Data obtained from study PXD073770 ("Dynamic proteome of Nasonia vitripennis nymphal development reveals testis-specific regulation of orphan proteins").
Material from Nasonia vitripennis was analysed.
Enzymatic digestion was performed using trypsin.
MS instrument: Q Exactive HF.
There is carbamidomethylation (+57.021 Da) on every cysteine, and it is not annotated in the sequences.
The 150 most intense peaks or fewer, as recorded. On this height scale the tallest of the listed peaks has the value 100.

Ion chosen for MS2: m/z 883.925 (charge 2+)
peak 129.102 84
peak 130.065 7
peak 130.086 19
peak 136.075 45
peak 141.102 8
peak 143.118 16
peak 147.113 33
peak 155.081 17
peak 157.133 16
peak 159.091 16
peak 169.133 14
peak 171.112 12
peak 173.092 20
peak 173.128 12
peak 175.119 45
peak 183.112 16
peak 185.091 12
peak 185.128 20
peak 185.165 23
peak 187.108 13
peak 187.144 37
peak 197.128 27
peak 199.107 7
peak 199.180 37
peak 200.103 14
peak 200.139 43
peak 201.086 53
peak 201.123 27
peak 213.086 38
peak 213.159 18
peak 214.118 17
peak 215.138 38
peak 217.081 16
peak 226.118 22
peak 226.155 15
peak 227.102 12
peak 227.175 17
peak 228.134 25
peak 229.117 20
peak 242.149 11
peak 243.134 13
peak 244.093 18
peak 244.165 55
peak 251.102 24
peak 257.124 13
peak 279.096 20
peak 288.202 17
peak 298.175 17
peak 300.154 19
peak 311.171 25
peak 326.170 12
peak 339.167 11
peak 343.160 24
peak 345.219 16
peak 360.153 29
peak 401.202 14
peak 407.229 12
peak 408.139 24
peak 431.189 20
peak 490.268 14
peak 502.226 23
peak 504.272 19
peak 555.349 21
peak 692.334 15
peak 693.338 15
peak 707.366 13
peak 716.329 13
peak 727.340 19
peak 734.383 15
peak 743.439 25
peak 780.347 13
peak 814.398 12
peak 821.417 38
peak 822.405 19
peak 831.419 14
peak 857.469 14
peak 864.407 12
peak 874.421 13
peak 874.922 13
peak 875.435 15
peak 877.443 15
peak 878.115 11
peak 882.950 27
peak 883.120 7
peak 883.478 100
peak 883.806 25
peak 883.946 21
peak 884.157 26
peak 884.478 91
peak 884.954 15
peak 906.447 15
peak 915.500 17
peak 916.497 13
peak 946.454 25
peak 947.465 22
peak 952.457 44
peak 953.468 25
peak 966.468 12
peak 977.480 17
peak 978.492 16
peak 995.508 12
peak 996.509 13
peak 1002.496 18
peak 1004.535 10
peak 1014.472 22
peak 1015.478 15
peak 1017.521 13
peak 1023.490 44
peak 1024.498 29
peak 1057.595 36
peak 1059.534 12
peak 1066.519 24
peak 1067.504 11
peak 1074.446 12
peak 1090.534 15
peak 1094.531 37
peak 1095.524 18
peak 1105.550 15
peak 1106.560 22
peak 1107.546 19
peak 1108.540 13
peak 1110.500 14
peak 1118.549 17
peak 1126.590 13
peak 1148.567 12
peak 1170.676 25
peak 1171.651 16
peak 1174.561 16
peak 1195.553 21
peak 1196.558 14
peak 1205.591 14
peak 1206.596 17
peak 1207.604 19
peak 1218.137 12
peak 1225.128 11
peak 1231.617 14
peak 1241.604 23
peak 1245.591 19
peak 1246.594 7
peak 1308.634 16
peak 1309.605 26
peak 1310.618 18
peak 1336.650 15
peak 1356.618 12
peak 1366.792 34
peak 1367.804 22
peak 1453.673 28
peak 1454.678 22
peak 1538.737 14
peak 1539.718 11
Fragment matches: y1 +K at 147.113, y2 +P at 244.165, y3 +Y at 407.229, y6 +AQQ at 734.383, y7 +S at 821.417, y8 +M at 952.457, y9 +A at 1023.490, y10 +A at 1094.531, y11 +F at 1241.604, y12 +D at 1356.618, y13 +P at 1453.673, y13^2 at 727.340, b2 +AE at 201.086, y1-H2O at 129.102, y1-NH3 at 130.086, y2-H2O at 226.155, a2 at 173.092, internal LPD at 326.170, internal PDF at 360.153, internal PDFA at 431.189, internal PDFAA at 502.226, Y immonium at 136.075, y8 iso1 at 953.468, y9 iso1 at 1024.498, y13 iso1 at 1454.678
Best hit: AELPDFAAMSAQQYPK - very high
Modified residues: none
Calculated monoisotopic mass: 1765.8345 Da
Share of listed intensity explained: 24%
Bonds covered: 12 of 15
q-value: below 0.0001
Observed mass: 1765.835 Da
Order not fixed by the main ion series: A1-E2, A11-Q13
Probable co-eluting peptide: IADTPVISNISTPLTPK, 2+, precursor 884.00. Ions: b2 at 185.128, b3 at 300.154, b4 at 401.202, y5 at 555.349, y11 at 1170.676, y13 at 1366.792